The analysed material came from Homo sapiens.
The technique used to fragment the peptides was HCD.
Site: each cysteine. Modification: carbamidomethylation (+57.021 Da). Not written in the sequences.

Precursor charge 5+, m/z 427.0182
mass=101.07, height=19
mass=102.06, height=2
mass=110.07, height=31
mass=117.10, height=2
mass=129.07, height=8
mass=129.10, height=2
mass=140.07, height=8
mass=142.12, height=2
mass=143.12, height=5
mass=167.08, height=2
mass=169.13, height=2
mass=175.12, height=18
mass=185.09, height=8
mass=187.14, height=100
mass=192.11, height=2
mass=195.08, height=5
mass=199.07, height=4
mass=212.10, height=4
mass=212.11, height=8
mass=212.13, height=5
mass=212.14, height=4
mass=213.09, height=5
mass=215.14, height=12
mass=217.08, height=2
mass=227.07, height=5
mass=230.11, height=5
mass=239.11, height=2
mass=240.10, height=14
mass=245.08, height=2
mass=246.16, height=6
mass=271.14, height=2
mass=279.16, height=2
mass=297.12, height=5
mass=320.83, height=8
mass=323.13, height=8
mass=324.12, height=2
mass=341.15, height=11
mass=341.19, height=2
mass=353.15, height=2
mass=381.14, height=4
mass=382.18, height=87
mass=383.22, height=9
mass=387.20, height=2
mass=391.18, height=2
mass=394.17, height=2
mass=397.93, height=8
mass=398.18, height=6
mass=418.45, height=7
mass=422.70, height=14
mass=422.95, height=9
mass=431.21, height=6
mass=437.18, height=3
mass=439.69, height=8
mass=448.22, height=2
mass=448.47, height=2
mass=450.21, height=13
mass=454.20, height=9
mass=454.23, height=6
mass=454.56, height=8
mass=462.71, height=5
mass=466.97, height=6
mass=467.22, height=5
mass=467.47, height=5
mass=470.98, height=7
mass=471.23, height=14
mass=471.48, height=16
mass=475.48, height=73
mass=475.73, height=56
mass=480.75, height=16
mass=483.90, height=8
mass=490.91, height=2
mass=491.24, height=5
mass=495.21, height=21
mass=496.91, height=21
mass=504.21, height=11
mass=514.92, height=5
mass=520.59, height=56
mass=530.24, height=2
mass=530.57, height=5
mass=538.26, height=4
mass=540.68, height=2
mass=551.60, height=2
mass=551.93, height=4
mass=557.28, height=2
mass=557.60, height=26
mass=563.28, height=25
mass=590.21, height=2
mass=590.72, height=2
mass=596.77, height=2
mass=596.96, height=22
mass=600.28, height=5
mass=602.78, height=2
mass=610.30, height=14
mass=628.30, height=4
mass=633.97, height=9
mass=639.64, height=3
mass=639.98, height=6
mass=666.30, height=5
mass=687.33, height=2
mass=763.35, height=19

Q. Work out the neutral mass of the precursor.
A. Using (m/z − 1.00728) × 5, the mass is 2130.055 Da.

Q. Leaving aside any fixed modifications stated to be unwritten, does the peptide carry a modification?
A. Modifications to report: none.

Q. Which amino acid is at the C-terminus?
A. Arginine, symbol R.

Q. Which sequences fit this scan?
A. TIQTQAQREDGHRPNSHR
Confidence: near certain
Other contenders: nothing close

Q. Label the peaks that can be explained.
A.
175.12 y1
480.75 y8++
320.83 y8+++
538.26 y9++
602.78 y10++
454.23 y11+++
496.91 y12+++
520.59 y13+++
563.28 y14+++
596.96 y15+++
639.64 y16+++
215.14 b2
187.14 a2
212.10 internal-PN
217.08 internal-ED-CO
227.07 internal-ED-H2O
230.11 internal-QT
245.08 internal-ED
101.07 immonium Q
102.06 immonium E
110.07 immonium H
639.98 y16+++ iso1

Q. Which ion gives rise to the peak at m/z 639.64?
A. The identity of the m/z 639.64 peak is y16+++: the last 16 residues (QTQAQREDGHRPNSHR), charge 3+.

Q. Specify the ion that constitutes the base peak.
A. m/z 187.14 = a2; the first 2 residues (TI), charge 1+, minus CO.